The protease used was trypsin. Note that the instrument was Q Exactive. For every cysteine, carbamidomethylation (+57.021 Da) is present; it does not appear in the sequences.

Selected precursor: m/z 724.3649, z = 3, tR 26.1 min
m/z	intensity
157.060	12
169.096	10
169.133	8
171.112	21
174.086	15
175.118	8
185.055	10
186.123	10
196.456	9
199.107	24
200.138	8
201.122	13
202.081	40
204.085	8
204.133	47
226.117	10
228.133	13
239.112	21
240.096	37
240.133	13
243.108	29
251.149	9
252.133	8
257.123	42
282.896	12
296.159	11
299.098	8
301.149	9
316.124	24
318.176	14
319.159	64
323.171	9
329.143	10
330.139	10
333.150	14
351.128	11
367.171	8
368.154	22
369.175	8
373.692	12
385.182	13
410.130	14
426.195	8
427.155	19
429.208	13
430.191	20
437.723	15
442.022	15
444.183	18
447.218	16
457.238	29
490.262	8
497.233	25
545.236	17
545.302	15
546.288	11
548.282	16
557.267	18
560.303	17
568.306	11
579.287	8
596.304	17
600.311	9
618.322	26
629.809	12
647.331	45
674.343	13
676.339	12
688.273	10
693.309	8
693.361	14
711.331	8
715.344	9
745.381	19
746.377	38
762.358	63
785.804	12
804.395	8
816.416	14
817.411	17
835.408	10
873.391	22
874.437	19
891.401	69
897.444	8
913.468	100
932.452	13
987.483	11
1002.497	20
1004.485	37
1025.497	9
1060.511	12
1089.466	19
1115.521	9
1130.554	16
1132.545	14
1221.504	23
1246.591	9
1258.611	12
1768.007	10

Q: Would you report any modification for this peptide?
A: No, nothing to report.

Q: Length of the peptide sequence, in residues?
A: Peptide length = 21 residues.

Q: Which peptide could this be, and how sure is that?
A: TPPPPQQQQQQPAAEGAVNGK (prob. 0.98)

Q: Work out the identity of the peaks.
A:
m/z 204.133: y2
m/z 318.176: y3
m/z 545.302: y6
m/z 674.343: y7
m/z 745.381: y8
m/z 816.416: y9
m/z 913.468: y10
m/z 457.238: y10²⁺
m/z 199.107: b2
m/z 296.159: b3
m/z 490.262: b5
m/z 618.322: b6
m/z 746.377: b7
m/z 874.437: b8
m/z 1002.497: b9
m/z 1130.554: b10
m/z 1258.611: b11
m/z 186.123: y2-H2O
m/z 301.149: y3-NH3
m/z 600.311: b6-H2O
m/z 171.112: a2
m/z 228.133: internal GAV
m/z 240.133: internal PAA
m/z 323.171: internal PPQ
m/z 329.143: internal AAEG
m/z 369.175: internal PAAE
m/z 385.182: internal QQQ
m/z 426.195: internal PAAEG
m/z 497.233: internal PAAEGA
m/z 548.282: internal PPPQQ
m/z 579.287: internal PPQQQ
m/z 676.339: internal PPPQQQ

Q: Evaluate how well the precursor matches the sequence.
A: The deviation from the calculated m/z of 724.3662 is -1.8 ppm.

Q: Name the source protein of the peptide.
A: Heterogeneous nuclear ribonucleoprotein M (HNRNPM, A0A671YYM3), residues 19 to 39.